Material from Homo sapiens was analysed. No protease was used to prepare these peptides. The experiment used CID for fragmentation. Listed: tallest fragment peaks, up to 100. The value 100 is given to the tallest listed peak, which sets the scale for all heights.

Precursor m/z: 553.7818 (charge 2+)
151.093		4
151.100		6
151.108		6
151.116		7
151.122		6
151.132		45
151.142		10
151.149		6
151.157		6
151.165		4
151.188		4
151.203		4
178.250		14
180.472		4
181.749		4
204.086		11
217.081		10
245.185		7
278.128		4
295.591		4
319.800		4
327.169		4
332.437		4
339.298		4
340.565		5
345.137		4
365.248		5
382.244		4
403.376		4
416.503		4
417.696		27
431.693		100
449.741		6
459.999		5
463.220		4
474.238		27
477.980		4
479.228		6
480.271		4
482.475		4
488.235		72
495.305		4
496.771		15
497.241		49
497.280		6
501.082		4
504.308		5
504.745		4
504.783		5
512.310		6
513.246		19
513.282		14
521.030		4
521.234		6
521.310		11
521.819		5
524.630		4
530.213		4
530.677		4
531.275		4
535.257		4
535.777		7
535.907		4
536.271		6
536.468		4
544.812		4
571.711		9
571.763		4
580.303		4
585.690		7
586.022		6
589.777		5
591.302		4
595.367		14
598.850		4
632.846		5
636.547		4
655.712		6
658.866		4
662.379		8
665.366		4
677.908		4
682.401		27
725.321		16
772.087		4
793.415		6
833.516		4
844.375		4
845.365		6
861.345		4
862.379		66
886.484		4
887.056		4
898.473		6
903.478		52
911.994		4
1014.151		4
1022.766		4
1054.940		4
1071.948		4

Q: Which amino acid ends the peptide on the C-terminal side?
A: L/I = leucine or isoleucine.

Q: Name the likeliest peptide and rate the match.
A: [Gln->pyro-Glu]-QPSESGRHLL
ID confidence: very high, 98%

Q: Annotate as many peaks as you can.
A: 245.185 (y2); 382.244 (y3); 431.693 (b8++); 449.741 (y8++); 479.228 (b9-H2O++); 488.235 (b9++); 595.367 (y5); 665.366 (y6-NH3); 682.401 (y6); 725.321 (b7); 844.375 (b8-H2O); 862.379 (b8); 898.473 (y8)

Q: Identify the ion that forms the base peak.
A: That peak, m/z 431.693, is b8++: the first 8 residues (QPSESGRH), charge 2+.

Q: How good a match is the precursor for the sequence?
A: Theoretical m/z = 553.7831, thus error = -2.3 ppm.